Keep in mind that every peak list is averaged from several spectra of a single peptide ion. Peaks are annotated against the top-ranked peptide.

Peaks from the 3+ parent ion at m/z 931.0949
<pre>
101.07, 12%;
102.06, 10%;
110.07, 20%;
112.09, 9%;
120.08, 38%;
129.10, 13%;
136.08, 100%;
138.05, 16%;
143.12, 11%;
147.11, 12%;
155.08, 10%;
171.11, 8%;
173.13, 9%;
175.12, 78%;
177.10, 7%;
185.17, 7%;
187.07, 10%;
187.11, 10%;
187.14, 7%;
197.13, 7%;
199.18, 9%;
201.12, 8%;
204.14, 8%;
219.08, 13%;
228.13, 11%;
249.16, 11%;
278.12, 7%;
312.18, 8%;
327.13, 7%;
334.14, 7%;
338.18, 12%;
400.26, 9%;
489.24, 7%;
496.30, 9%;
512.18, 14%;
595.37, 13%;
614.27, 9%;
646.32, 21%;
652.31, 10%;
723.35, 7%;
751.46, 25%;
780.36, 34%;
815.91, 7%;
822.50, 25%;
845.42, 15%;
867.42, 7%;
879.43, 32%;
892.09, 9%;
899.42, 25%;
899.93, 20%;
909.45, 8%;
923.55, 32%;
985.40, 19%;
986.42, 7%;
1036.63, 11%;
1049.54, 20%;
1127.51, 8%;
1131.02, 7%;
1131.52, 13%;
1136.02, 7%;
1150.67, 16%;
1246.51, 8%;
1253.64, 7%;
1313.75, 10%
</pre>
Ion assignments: 101.07 = imm Q | 102.06 = imm E | 110.07 = imm H | 112.09 = imm R-NH3 | 120.08 = imm F | 136.08 = imm Y | 155.08 = b2-CH4SO | 175.12 = y1 | 219.08 = b2 | 228.13 = int. AGV | 312.18 = y2 | 334.14 = int. GFE | 496.30 = y4 | 595.37 = y5 | 751.46 = y7 | 822.50 = y8 | 923.55 = y9 | 1036.63 = y10
Top hit: AM(+15.99)M(+15.99)QDAGFESVDYYN(+0.98)LTAGVVALHR (prob. 60%); or AM(+15.99)M(+15.99)Q(+0.98)DAGFESVDYYNLTAGVVALHR (prob. 30%)

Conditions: Species: Escherichia coli. The experiment used HCD for fragmentation.